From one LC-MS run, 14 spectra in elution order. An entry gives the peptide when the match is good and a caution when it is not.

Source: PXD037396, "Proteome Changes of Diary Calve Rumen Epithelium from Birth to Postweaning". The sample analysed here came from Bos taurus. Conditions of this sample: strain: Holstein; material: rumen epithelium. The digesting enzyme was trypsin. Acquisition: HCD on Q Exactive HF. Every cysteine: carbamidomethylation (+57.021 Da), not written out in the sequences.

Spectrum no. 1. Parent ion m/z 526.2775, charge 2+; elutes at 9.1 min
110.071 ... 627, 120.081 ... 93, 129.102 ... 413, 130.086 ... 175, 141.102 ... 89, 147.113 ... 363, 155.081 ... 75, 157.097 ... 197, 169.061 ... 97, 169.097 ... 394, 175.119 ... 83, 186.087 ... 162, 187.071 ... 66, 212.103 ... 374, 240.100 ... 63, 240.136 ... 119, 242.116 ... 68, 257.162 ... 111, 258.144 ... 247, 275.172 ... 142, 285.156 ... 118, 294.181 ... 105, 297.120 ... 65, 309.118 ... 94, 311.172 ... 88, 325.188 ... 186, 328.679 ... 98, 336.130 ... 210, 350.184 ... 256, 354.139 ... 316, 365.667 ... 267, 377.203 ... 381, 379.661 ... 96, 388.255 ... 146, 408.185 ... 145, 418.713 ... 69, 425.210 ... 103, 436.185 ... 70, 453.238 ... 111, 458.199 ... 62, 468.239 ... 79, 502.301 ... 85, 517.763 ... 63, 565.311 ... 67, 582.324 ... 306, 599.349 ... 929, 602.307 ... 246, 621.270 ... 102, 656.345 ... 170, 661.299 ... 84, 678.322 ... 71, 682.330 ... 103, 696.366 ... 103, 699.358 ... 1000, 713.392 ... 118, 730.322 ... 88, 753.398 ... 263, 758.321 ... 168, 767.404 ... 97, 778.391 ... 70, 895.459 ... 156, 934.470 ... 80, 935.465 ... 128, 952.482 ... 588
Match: VGQAN(-17.03)PNLQK
Posterior probability: 55%
Also possible: VGQ(-17.03)ANPNLQK (5%); anything else (40%)
Neutral mass: 1050.540 Da
Annotation (top candidate): 129.10 = a2; 130.09 = y1-NH3; 147.11 = y1; 157.10 = b2; 257.16 = a3; 258.14 = y2-NH3; 275.17 = y2; 285.16 = b3; 297.12 = QAN(-17.03) internal; 309.12 = N(-17.03)PN internal; 325.19 = PNL internal; 354.14 = GQAN(-17.03) internal; 388.26 = y3; 436.19 = b5-NH3; 502.30 = y4; 517.76 = prec-NH3++; 582.32 = y5-NH3; 599.35 = y5; 696.37 = y6; 767.40 = y7; 895.46 = y8; 935.47 = y9-NH3; 952.48 = y9

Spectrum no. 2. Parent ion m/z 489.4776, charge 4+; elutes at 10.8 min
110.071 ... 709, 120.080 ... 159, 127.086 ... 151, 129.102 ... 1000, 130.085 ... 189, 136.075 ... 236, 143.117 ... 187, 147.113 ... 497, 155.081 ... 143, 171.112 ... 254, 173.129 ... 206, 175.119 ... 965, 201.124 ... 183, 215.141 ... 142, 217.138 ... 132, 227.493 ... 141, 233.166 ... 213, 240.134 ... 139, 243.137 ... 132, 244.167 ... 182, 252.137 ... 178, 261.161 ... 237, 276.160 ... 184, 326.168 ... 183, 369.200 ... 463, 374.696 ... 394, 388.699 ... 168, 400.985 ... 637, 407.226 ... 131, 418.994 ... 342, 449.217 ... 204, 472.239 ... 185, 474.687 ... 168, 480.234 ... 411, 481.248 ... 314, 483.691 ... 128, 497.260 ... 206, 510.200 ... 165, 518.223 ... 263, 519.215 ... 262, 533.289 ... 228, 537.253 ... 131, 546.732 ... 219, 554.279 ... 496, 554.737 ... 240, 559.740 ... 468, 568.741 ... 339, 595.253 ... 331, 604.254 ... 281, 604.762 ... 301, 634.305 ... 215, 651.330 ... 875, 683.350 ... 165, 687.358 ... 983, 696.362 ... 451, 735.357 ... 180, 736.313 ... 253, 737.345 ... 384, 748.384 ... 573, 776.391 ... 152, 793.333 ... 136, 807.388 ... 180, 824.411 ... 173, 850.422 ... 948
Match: VASHEEMHNTAPPGQGHR
Posterior probability: 99%
Also possible: -
Precursor error: -2.6 ppm | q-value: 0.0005 | Neutral mass: 1953.881 Da
Annotation: 110.07 = imm H; 143.12 = a2; 171.11 = b2; 175.12 = y1; 240.13 = b3-H2O; 326.17 = y6++; 369.20 = y3; 374.70 = y7++; 480.23 = y4-NH3; 497.26 = y4; 518.22 = b9++; 537.25 = y5-NH3; 554.28 = y5; 559.74 = b10-H2O++; 568.74 = b10++; 595.25 = b11-H2O++; 604.25 = b11++; 634.31 = y6-NH3; 651.33 = y6; 748.38 = y7

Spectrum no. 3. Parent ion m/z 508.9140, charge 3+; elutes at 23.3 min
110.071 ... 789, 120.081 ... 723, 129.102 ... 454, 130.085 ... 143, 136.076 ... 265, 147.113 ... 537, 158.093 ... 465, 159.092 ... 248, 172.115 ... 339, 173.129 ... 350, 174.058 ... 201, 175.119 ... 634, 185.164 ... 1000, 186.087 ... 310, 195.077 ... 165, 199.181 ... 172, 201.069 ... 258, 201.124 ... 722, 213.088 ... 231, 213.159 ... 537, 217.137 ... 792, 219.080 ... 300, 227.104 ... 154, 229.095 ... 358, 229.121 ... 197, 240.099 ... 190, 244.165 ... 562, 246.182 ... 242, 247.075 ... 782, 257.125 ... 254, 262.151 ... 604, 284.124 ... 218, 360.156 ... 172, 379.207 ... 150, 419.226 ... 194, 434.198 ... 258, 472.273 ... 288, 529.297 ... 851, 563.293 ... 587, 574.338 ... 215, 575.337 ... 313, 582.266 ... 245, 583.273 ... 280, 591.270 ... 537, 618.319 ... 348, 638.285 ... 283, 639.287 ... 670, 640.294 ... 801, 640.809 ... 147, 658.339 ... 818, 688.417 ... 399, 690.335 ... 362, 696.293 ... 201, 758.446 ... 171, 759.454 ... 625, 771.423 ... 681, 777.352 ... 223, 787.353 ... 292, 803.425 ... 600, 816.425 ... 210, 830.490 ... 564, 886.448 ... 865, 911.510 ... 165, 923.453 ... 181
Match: MIDIEACAHTVHK
Posterior probability: 45%
Also possible: anything else (55%)
Neutral mass: 1523.720 Da
Annotation: 110.07 = imm H; 129.10 = y1-H2O; 130.09 = y1-NH3; 147.11 = y1; 217.14 = a2; 360.16 = b3; 640.81 = y11++; 923.45 = y8

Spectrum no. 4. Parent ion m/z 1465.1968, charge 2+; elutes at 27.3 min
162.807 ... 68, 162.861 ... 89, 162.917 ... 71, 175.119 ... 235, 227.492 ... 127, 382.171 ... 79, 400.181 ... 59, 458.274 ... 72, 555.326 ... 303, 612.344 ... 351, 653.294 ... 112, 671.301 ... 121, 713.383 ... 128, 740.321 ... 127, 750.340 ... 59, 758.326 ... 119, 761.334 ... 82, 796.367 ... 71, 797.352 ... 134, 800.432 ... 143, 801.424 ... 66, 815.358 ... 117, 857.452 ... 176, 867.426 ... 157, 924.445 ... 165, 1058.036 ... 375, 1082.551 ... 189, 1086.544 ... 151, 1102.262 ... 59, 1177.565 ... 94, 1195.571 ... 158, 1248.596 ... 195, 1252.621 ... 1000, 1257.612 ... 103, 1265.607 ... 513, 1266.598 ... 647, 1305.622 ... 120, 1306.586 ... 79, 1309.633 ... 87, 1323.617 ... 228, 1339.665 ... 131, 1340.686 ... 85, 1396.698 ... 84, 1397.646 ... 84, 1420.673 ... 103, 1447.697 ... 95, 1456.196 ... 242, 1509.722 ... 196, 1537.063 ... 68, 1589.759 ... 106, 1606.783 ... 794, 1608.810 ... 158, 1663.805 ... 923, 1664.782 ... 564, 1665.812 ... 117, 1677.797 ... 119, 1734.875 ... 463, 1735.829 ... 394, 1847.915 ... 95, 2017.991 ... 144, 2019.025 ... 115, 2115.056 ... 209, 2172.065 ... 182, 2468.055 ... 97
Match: GPTGSP(+15.99)GTSGPP(+15.99)GLAGPP(+15.99)GSP(+15.99)GPQGSTGPP(+15.99)GIR
Posterior probability: 70%
Also possible: anything else (30%)
Neutral mass: 2928.379 Da
Annotation: 175.12 = y1; 382.17 = b5-H2O; 400.18 = b5; 458.27 = y4; 555.33 = y5; 612.34 = y6; 653.29 = b8-H2O; 671.30 = b8; 713.38 = y7; 740.32 = b9-H2O; 758.33 = b9; 797.35 = b10-H2O; 800.43 = y8; 815.36 = b10; 857.45 = y9; 1058.04 = y23++; 1082.55 = y11; 1086.54 = y24++; 1177.57 = b14-H2O; 1195.57 = b14; 1248.60 = b15-H2O; 1252.62 = y13; 1265.61 = y28++; 1266.60 = b15; 1305.62 = b16-H2O; 1323.62 = b16; 1339.67 = y14; 1396.70 = y15; 1420.67 = b17; 1456.20 = prec-H2O++; 1509.72 = y16; 1589.76 = y17-NH3; 1606.78 = y17; 1663.81 = y18; 1677.80 = b20; 1734.88 = y19; 1847.92 = y20; 2017.99 = y22; 2115.06 = y23; 2172.07 = y24

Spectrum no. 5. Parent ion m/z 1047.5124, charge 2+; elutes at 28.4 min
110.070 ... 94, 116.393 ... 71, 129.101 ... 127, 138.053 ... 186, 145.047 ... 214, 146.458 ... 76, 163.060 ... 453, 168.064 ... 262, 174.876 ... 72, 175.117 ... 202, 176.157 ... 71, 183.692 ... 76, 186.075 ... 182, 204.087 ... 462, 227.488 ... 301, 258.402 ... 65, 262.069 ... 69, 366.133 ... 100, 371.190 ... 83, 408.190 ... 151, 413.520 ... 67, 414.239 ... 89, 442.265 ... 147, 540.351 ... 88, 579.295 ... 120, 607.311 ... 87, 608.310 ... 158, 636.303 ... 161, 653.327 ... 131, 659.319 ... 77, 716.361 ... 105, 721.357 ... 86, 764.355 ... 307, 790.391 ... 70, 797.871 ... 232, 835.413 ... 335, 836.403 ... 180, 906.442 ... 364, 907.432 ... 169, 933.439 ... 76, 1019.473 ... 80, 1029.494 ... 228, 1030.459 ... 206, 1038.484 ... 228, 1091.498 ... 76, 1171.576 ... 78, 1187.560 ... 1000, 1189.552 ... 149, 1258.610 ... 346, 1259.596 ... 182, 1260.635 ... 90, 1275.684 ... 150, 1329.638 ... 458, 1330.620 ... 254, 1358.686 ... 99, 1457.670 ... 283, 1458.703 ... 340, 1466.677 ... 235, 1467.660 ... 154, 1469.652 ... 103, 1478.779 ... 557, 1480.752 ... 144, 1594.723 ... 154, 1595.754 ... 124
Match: GAVEAAHQAAPGWMSQSPAAR with an M+1 precursor
Posterior probability: 90%
Also possible: -
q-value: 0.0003 | Neutral mass: 2093.010 Da (M+1 peak)
Annotation: 110.07 = imm H; 175.12 = y1; 371.19 = AVEA internal; 414.24 = y4; 608.31 = a7; 636.30 = b7; 716.36 = y7; 764.36 = b8; 797.87 = y15++; 835.41 = b9; 906.44 = b10; 933.44 = y18++; 1038.48 = prec-NH3++; 1187.56 = y11; 1258.61 = y12; 1329.64 = y13; 1457.67 = y14; 1594.72 = y15

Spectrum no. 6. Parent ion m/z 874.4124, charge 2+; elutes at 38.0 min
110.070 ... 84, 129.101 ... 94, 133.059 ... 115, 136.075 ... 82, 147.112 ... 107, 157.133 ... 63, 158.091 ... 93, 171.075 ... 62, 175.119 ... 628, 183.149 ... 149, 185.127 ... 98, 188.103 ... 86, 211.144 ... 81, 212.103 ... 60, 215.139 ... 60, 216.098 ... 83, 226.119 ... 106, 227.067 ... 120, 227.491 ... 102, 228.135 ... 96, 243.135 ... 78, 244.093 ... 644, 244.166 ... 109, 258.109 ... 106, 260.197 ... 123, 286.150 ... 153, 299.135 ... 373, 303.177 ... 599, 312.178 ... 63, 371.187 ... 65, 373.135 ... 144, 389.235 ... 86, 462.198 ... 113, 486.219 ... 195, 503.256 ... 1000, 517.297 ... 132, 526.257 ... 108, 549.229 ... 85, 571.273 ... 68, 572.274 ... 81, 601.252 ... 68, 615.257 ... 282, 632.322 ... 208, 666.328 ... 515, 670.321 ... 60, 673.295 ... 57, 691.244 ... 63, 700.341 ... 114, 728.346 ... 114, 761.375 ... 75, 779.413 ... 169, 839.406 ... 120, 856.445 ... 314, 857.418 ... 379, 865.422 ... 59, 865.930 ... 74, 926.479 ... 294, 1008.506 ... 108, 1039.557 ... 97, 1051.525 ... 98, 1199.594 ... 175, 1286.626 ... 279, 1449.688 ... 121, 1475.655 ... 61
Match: (+26.02)-SGQYSCIFLPEHAGR
Posterior probability: 90%
Also possible: -
Precursor error: -2.6 ppm | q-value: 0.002 | Neutral mass: 1746.810 Da
Annotation: 110.07 = imm H; 136.08 = imm Y; 158.09 = y1-NH3; 171.08 = b2; 175.12 = y1; 286.15 = y3-NH3; 299.14 = b3; 303.18 = y3; 462.20 = b4; 549.23 = b5; 666.33 = y6; 691.24 = b6-H2O; 779.41 = y7; 926.48 = y8; 1039.56 = y9; 1199.59 = y10; 1286.63 = y11; 1449.69 = y12

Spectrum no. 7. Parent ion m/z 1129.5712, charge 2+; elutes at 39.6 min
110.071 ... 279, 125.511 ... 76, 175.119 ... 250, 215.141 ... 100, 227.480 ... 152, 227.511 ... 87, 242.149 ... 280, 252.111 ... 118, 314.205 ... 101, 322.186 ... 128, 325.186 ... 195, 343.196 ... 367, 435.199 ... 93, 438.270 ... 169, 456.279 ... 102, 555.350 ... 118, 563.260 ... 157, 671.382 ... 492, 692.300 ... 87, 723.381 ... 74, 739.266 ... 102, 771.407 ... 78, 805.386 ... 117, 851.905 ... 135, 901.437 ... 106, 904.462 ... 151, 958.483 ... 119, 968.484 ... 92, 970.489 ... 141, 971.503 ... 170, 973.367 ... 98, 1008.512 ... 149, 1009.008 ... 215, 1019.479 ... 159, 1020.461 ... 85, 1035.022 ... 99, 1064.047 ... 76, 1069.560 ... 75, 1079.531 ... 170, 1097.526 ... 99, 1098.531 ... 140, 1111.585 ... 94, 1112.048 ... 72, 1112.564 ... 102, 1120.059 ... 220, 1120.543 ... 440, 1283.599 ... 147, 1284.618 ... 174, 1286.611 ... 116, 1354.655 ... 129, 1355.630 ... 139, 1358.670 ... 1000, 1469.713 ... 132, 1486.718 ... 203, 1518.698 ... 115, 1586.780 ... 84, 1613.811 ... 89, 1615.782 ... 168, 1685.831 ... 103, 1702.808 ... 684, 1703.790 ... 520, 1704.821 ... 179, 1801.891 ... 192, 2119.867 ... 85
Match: LQTLVSEQPNKDVLEQMER with an M+1 precursor
Posterior probability: 90%
Also possible: -
Neutral mass: 2257.128 Da (M+1 peak)
Annotation: 175.12 = y1; 242.15 = b2; 314.21 = TLV internal; 325.19 = b3-H2O; 343.20 = b3; 435.20 = y3; 438.27 = b4-H2O; 456.28 = b4; 555.35 = b5; 563.26 = y4; 692.30 = y5; 805.39 = y6; 851.91 = y14++; 901.44 = y15++; 904.46 = y7; 968.48 = b17-H2O++; 1008.51 = y17++; 1009.01 = y17++ 13C; 1019.48 = y8; 1120.06 = prec-H2O++; 1120.54 = prec-NH3++; 1358.67 = y11; 1469.71 = y12-NH3; 1486.72 = y12; 1615.78 = y13; 1702.81 = y14; 1801.89 = y15

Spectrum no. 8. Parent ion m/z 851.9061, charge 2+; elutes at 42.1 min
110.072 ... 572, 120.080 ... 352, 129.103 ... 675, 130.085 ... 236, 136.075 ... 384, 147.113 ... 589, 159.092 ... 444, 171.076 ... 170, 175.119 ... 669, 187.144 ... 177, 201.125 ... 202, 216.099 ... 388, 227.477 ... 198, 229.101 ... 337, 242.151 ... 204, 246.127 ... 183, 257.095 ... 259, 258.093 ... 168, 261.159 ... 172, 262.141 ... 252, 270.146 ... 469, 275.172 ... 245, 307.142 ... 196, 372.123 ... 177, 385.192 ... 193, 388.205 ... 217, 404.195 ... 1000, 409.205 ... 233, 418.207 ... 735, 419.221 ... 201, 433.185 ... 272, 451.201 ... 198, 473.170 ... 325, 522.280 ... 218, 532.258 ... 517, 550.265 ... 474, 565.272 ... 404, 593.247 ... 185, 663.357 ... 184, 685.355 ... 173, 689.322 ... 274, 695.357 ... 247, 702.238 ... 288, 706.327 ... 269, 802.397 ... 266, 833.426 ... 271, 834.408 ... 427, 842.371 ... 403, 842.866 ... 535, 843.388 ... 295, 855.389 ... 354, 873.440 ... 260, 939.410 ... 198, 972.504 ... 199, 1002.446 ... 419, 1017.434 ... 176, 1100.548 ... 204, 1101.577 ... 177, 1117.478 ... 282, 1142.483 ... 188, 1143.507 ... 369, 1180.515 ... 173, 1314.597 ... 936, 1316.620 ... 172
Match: KMGAPGSGMAEYLFDK with an M+1 precursor
Posterior probability: 85%
Also possible: anything else (15%)
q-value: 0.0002 | Neutral mass: 1701.798 Da (M+1 peak)
Annotation: 120.08 = imm F; 129.10 = y1-H2O; 130.09 = y1-NH3; 136.08 = imm Y; 147.11 = y1; 262.14 = y2; 388.21 = b4; 409.21 = y3; 685.36 = y5; 1017.43 = b11; 1143.51 = y10-NH3; 1180.52 = b12; 1314.60 = y12

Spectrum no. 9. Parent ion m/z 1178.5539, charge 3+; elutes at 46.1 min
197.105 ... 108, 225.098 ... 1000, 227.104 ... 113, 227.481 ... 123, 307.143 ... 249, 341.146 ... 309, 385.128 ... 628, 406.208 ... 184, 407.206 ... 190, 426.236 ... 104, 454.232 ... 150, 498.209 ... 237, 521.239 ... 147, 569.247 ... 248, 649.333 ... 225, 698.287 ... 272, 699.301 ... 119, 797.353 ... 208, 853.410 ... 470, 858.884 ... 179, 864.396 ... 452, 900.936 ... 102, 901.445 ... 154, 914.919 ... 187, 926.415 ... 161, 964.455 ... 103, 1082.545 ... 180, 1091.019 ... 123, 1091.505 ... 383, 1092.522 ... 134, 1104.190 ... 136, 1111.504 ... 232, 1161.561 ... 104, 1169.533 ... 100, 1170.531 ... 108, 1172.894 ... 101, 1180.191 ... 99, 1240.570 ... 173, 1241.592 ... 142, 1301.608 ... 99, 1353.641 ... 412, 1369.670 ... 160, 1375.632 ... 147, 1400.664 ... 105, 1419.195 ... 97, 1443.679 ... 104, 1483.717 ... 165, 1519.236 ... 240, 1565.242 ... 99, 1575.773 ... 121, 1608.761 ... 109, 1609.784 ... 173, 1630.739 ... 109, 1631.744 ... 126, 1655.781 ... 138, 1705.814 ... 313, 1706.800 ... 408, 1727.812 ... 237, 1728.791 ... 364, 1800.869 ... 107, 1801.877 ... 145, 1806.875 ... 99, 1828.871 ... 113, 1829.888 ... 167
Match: SHCIAEVEKDAIPENLPPLTADFAEDKDVCK and a sodium ion in place of a proton (+21.982 Da), position not fixed by the fragments
Posterior probability: 90%
Also possible: -
Neutral mass: 3532.640 Da
Annotation: 197.11 = a2; 225.10 = b2; 227.10 = PE internal; 307.14 = y2; 341.15 = PEN internal; 385.13 = b3; 406.21 = y3; 454.23 = IPEN internal; 498.21 = b4; 521.24 = y4; 569.25 = b5; 649.33 = y5; 698.29 = b6; 797.35 = b7; 864.40 = y15++; 926.42 = b8; 964.46 = y8; 1091.02 = y19++; 1111.50 = y9; 1169.53 = b10; 1170.53 = b10 13C; 1172.89 = prec-NH3+++; 1240.57 = b11; 1353.64 = b12; 1630.74 = y14; 1631.74 = y14 13C; 1727.81 = y15; 1806.88 = b16

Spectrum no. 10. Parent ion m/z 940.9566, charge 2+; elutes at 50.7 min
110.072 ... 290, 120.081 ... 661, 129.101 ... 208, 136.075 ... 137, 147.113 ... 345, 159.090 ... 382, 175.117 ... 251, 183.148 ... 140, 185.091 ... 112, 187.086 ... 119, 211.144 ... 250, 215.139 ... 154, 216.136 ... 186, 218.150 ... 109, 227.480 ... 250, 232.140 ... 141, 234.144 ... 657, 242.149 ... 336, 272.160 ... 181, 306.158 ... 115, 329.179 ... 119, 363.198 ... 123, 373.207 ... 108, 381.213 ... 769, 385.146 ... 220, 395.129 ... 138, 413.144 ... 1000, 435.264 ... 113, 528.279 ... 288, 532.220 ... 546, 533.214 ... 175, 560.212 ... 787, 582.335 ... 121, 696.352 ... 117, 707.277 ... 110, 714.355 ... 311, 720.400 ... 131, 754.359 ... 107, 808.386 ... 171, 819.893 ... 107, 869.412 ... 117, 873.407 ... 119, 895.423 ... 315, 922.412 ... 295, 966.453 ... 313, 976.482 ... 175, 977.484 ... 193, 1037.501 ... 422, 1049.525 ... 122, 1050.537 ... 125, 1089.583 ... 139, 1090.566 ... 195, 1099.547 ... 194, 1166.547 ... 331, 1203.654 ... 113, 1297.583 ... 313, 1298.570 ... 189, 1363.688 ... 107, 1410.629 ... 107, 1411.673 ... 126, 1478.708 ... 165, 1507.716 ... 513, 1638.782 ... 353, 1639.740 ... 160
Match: TGLTPLMEAASGGYAEVGR with an M+1 precursor
Posterior probability: 90%
Also possible: -
Neutral mass: 1879.899 Da (M+1 peak)
Annotation: 136.08 = imm Y; 175.12 = y1; 232.14 = y2; 272.16 = b3; 373.21 = b4; 754.36 = y15++; 808.39 = y8; 895.42 = y9; 966.45 = y10; 1037.50 = y11; 1166.55 = y12; 1297.58 = y13; 1507.72 = y15

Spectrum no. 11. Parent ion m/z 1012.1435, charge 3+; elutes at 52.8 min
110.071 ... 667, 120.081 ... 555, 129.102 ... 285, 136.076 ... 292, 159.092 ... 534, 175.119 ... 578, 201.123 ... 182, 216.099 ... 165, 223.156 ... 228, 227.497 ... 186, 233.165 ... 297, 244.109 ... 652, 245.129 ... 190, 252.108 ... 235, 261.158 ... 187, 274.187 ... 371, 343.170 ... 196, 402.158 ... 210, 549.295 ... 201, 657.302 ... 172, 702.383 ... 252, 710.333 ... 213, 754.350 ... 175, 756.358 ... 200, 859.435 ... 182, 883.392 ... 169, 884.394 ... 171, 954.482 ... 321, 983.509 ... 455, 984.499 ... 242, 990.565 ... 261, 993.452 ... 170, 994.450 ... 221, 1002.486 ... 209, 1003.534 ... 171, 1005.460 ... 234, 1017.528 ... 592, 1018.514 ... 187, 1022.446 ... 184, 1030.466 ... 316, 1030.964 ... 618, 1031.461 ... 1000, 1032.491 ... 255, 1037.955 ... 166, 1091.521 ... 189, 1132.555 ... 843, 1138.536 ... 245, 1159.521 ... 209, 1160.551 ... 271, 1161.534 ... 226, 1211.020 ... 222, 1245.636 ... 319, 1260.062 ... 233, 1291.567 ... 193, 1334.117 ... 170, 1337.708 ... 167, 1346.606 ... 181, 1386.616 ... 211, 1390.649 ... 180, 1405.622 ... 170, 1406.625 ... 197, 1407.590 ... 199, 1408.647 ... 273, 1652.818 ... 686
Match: WGVFDEYNNEKPFYIN(+0.98)GQSQIEVTR
Posterior probability: 90%
Also possible: -
Precursor error: -1.9 ppm | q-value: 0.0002 | Neutral mass: 3033.409 Da
Annotation: 120.08 = imm F; 136.08 = imm Y; 159.09 = imm W; 175.12 = y1; 244.11 = b2; 343.17 = b3; 1017.53 = y9; 1037.96 = b17++; 1132.56 = y10; 1245.64 = y11; 1346.61 = y22++; 1652.82 = y14

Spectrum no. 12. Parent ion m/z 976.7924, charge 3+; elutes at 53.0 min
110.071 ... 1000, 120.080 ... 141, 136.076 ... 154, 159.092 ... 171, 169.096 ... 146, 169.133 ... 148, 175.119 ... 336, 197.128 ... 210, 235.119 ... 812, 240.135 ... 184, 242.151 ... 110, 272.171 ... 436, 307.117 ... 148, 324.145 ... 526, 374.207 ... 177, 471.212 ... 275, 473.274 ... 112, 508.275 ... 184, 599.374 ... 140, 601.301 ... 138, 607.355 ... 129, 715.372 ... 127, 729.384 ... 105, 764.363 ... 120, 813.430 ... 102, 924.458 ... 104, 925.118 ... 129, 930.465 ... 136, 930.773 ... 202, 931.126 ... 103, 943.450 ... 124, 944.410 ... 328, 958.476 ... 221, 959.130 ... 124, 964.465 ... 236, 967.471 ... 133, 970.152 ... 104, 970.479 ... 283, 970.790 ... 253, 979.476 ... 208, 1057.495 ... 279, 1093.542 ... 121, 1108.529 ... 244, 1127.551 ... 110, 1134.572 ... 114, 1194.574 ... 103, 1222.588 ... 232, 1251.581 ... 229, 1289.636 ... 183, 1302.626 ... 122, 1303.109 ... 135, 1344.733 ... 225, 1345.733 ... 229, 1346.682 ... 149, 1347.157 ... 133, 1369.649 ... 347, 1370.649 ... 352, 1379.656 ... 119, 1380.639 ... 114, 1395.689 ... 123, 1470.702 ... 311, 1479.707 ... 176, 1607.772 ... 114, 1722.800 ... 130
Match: WHFLQSQDSATFDLGHLYEEYQGR with an M+1 precursor
Posterior probability: 85%
Also possible: anything else (15%)
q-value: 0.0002 | Neutral mass: 2927.355 Da (M+1 peak)
Annotation: 110.07 = imm H; 120.08 = imm F; 136.08 = imm Y; 159.09 = imm W; 175.12 = y1; 324.15 = b2; 471.21 = b3; 943.45 = y16++; 944.41 = y7; 970.79 = prec-NH3+++; 1057.50 = y8; 1194.57 = y9; 1251.58 = y10; 1302.63 = y22++; 1479.71 = y12

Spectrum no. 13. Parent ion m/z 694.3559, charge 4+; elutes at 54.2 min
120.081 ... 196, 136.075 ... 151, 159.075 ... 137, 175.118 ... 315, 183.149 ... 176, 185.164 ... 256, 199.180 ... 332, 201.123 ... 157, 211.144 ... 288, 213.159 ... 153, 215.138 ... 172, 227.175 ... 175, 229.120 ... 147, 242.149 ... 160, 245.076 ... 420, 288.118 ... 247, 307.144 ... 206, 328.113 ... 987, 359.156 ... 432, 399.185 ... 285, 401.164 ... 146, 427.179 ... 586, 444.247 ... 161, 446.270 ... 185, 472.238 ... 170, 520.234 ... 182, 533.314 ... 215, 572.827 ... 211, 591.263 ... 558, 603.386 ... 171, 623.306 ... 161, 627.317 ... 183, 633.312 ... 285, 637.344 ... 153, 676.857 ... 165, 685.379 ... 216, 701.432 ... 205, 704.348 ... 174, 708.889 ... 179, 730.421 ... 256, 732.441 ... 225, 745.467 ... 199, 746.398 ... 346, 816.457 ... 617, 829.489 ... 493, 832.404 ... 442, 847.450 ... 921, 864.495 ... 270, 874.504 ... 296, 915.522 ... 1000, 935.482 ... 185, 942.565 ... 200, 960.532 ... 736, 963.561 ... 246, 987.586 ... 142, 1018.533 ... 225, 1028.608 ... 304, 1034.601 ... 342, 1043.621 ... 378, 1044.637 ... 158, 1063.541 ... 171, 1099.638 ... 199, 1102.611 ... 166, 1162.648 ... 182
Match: IVGCTHITAQTAVLMETLGALGAQCR with an M+3 precursor
Posterior probability: 90%
Also possible: -
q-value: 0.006 | Neutral mass: 2773.394 Da (M+3 peak)
Annotation: 175.12 = y1; 185.16 = a2; 213.16 = b2; 591.26 = y5; 627.32 = b12++; 676.86 = b13++; 704.35 = y6; 832.40 = y8; 935.48 = b9-H2O; 1063.54 = b10-H2O

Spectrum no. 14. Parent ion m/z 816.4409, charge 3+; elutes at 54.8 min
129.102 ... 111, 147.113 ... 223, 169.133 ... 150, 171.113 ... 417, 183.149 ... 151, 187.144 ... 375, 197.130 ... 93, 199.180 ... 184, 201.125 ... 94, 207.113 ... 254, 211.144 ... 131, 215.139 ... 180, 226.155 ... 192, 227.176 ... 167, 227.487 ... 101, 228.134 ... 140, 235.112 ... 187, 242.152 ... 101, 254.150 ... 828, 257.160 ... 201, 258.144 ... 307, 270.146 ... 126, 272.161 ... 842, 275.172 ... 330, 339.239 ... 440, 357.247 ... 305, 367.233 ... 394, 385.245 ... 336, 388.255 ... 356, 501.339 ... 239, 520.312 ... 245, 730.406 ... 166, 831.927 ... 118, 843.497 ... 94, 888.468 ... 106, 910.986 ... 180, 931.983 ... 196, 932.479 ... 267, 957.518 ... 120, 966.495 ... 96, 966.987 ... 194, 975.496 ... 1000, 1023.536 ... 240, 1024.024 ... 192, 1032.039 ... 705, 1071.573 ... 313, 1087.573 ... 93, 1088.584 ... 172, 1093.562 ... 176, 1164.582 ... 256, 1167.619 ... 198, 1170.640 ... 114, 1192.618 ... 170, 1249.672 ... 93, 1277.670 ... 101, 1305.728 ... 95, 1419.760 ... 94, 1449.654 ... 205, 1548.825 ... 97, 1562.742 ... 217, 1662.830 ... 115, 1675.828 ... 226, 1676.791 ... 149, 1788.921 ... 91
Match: IGTIISSLNENLVNNLNDILQK plus a sodium ion in place of a proton (+21.982 Da), site not determined
Posterior probability: 90%
Also possible: -
Neutral mass: 2446.301 Da
Annotation: 129.10 = y1-H2O; 147.11 = y1; 171.11 = b2; 187.14 = TI-CO internal; 197.13 = TI-H2O internal; 199.18 = II-CO internal; 201.13 = IS internal; 215.14 = TI internal; 227.18 = II internal; 228.13 = LN internal; 242.15 = LQ internal; 254.15 = b3-H2O; 257.16 = y2-H2O; 258.14 = y2-NH3; 272.16 = b3; 275.17 = y2; 357.25 = a4; 367.23 = b4-H2O; 385.25 = b4; 388.26 = y3; 501.34 = y4; 730.41 = y6; 831.93 = y14++; 843.50 = y7; 888.47 = y15++; 931.98 = y16++; 932.48 = y16++ 13C; 966.50 = y17-H2O++; 966.99 = y17-NH3++; 975.50 = y17++; 1023.54 = y18-NH3++; 1032.04 = y18++; 1071.57 = y9; 1088.58 = y19++; 1164.58 = b11; 1167.62 = y21++; 1170.64 = y10; 1249.67 = a12; 1277.67 = b12; 1662.83 = y14